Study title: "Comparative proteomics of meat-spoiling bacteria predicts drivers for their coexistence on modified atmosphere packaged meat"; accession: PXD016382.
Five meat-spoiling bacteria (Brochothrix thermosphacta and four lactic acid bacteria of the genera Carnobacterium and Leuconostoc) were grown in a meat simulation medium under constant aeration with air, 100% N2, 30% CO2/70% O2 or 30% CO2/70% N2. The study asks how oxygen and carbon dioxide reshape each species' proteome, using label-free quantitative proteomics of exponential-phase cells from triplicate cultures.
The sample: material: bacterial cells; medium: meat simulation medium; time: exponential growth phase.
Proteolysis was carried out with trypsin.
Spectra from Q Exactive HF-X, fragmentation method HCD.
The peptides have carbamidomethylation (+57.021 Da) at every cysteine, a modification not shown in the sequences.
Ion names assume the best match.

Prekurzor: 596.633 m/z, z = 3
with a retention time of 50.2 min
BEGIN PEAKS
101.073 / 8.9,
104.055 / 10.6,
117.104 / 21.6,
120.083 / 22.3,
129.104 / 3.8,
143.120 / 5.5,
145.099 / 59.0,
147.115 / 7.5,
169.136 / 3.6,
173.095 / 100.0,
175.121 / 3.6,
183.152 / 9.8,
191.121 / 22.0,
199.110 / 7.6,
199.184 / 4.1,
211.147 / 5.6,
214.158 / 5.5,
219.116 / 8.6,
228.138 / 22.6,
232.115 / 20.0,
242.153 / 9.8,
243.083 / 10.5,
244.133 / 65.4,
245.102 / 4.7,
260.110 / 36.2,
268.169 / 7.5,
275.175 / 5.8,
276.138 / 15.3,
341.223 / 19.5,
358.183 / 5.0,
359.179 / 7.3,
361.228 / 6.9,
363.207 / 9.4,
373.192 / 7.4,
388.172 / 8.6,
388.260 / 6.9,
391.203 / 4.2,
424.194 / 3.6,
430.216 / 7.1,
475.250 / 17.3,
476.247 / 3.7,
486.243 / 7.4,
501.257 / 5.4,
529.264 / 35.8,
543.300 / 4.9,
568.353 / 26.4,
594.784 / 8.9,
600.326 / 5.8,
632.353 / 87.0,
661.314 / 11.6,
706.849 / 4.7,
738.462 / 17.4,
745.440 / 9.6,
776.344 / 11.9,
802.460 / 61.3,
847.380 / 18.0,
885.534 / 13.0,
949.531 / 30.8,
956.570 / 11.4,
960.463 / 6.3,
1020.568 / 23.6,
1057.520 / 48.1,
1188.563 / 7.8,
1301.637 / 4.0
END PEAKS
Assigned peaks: {"y9": 1057.520, "b2": 260.110, "y9(2+)": 529.264, "a2": 232.115, "internal VQL": 341.223, "y7": 847.380, "y3": 475.250, "y6": 776.344, "y5": 661.314, "immonium M": 104.055, "immonium Q": 101.073, "y10(2+)": 594.784, "internal CVQ": 388.172, "y10": 1188.563, "internal QLM": 373.192, "b3": 359.179, "y8": 960.463, "b5": 600.326, "internal CVQL": 501.257, "y12-NH3(2+)": 706.849, "y11": 1301.637, "y7(2+)": 424.194, "y1": 175.121}
Possible sequences:
#1 VCVQLMPLADADHYR (prob. 99%)
Modified residues: only the fixed ones | Calculated monoisotopic mass: 1786.8495 Da | Cleavages seen: 11 of 14 | Observed mass: 1786.877 Da | Order taken from the database: V1-C2, A11-D12, H13-Y14